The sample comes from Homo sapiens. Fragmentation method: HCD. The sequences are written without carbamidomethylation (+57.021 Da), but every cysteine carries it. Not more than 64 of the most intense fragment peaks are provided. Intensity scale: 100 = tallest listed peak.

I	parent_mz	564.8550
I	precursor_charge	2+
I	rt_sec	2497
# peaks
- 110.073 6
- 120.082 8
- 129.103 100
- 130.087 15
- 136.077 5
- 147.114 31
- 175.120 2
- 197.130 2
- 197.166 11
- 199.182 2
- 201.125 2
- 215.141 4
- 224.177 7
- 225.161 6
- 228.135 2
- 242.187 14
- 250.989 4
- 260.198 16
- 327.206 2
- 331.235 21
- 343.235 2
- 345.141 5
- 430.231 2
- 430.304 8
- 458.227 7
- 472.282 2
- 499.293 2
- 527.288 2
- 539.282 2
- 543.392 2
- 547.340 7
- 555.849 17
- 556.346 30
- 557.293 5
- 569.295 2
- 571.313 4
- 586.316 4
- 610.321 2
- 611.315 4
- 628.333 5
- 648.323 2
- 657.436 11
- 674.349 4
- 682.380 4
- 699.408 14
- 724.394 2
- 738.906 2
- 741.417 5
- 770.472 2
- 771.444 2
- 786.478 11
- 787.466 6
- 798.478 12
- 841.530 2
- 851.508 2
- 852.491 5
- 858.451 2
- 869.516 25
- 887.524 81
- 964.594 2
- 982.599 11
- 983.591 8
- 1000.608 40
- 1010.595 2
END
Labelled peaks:
129.10 y(1)-18
130.09 y(1)-17
147.11 y(1)
197.13 int(LT-18)
215.14 int(LT)
224.18 b(2)-18
225.16 b(2)-17
228.14 int(NL)
242.19 b(2)
260.20 y(2)
327.21 int(NLV)
331.24 y(3)
343.24 b(3)
345.14 int(TEN)
430.30 y(4)
458.23 int(LTEN)
472.28 b(4)
543.39 y(5)
555.85 precursor-18^2
556.35 precursor-17^2
569.30 b(5)-17
586.32 b(5)
657.44 y(6)
682.38 b(6)-17
699.41 b(6)
786.48 y(7)
798.48 b(7)
851.51 b(8)-18
852.49 b(8)-17
869.52 b(8)
887.52 y(8)
964.59 b(9)-18
982.60 b(9)
983.59 y(9)-17
1000.61 y(9)
Best match: KLTENLVALK 99%
Elemental formula: C51H93N13O15
Calculated monoisotopic mass: 1127.6914 Da
Precursor mass error: +3.6 ppm
Explained intensity: 83%
Cleavages seen: 9 of 9
Precursor neutral mass: 1127.695 Da
Order not shown by the fragments: none